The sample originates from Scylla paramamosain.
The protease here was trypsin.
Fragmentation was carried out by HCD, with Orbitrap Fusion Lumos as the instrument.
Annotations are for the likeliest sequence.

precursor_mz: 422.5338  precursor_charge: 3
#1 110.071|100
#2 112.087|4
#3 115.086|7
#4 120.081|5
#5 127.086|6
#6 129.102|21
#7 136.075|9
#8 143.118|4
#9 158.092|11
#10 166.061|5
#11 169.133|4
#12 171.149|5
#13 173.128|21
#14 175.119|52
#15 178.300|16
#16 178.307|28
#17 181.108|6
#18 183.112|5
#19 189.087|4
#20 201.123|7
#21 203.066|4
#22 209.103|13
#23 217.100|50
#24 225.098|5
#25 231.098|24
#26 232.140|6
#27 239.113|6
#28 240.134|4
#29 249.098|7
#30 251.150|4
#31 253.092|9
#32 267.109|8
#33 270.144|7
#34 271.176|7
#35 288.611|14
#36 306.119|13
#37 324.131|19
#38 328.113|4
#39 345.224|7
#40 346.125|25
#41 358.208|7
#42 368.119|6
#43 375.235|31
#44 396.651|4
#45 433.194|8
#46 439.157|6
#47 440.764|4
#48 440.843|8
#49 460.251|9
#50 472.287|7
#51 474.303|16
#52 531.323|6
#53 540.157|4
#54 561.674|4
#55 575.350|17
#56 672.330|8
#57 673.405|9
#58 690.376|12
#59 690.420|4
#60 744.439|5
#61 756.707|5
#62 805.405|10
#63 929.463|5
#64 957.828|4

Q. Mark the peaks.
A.
175.119  y1
375.235  y3
474.303  y4
575.350  y5
690.376  y6
805.405  y7
209.103  b2
324.131  b3
231.098  b4^2
288.611  b5^2
346.125  b6^2
396.651  b7^2
158.092  y1-NH3
271.176  y2-NH3
358.208  y3-NH3
306.119  b3-H2O
181.108  a2
173.128  internal TV-CO
183.112  internal TV-H2O
201.123  internal TV
225.098  internal DH-CO
253.092  internal DH
368.119  internal DHD
439.157  internal ADHD
110.071  Imm-H
112.087  Imm-R-NH3

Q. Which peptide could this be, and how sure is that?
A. {"HADHDDTVSIR": "99%"}